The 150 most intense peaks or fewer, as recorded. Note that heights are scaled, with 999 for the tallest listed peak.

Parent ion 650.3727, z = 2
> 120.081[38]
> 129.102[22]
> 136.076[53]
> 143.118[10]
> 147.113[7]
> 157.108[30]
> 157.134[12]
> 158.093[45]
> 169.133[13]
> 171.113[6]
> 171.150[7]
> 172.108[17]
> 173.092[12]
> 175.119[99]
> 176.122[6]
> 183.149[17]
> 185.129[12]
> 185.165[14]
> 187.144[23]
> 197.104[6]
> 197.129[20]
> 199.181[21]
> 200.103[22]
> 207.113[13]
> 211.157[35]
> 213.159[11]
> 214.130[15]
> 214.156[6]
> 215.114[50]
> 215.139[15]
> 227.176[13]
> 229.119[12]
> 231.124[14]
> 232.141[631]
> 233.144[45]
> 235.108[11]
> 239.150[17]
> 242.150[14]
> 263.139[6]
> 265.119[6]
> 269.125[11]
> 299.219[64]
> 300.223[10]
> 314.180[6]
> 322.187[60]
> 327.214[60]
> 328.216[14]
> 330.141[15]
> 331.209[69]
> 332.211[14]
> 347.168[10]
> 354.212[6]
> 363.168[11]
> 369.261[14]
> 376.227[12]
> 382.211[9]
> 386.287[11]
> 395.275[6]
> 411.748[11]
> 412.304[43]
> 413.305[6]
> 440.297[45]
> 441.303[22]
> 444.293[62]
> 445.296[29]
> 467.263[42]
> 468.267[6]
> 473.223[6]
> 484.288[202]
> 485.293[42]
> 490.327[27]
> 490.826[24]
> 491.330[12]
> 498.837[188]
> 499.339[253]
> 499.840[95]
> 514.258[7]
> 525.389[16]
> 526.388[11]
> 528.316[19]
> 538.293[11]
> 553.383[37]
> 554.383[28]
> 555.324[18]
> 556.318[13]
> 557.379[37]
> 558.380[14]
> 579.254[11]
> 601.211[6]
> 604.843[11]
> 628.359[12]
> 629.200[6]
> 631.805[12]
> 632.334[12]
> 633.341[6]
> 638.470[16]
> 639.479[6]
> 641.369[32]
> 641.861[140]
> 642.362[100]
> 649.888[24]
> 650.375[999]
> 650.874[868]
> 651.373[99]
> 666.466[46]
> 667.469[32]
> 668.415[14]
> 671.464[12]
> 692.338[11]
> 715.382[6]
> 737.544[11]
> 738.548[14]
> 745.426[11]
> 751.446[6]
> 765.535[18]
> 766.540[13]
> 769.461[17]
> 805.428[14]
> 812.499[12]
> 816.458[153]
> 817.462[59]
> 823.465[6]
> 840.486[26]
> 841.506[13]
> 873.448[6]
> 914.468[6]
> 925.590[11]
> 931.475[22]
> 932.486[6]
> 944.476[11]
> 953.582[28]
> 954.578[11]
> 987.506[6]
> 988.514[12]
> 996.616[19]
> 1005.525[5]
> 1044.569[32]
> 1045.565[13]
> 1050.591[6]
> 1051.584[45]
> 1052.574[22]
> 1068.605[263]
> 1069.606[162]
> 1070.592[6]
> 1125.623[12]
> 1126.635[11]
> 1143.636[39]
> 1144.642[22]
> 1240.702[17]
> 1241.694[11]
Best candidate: RVLDALTALDGR
Chance of being right: 0.99
Competing matches: none found
Elemental formula: C55H98N18O18
Theoretical neutral mass: 1298.7306 Da
Intensity explained: 70%
Bonds covered: 11 of 11
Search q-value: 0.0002
Species: Mycobacterium tuberculosis
Order not fixed by the main ion series: none
Ion assignments: y1-H2O at 157.108, int. AL-CO at 157.134, y1-NH3 at 158.093, int. TA at 173.092, y1 at 175.119, y1 isotope at 176.122, int. AL at 185.129, int. VL-CO at 185.165, int. LT-CO at 187.144, int. LT-H2O at 197.129, int. VL at 213.159, y2-H2O at 214.130, y2-NH3 at 215.114, int. LT at 215.139, int. LD at 229.119, y2 at 232.141, y2 isotope at 233.144, b2-NH3 at 239.150, y3-NH3 at 330.141, y3 at 347.168, b3 at 369.261, b7-H2O++ at 376.227, b8-H2O++ at 411.748, b4-NH3 at 467.263, b4-NH3 isotope at 468.267, b4 at 484.288, b4 isotope at 485.293, y5-NH3 at 514.258, b5-NH3 at 538.293, b5 at 555.324, b5 isotope at 556.318, y6 at 632.334, y6 isotope at 633.341, prec-H2O++ at 641.369, prec-NH3++ at 641.861, prec-NH3++ isotope at 642.362, prec++ at 650.375, prec++ isotope at 650.874, prec++ 2nd isotope at 651.373, b6 at 668.415, y7 at 745.426, b7-H2O at 751.446, b7 at 769.461, a8 at 812.499, y8 at 816.458, y8 isotope at 817.462, b8-NH3 at 823.465, b8 at 840.486, y9-NH3 at 914.468, a9 at 925.590, y9 at 931.475, y9 isotope at 932.486, b9 at 953.582, b9 isotope at 954.578, y10 at 1044.569, y10 isotope at 1045.565, b10-H2O at 1050.591, b10-NH3 at 1051.584, b10-NH3 isotope at 1052.574, b10 at 1068.605, b10 isotope at 1069.606, b10 2nd isotope at 1070.592, b11 at 1125.623, b11 isotope at 1126.635, y11 at 1143.636, y11 isotope at 1144.642

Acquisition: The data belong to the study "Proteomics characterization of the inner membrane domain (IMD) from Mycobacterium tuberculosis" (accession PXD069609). Species of origin: Mycobacterium tuberculosis TBR27. The proteins had been digested by trypsin. Measured on Q Exactive.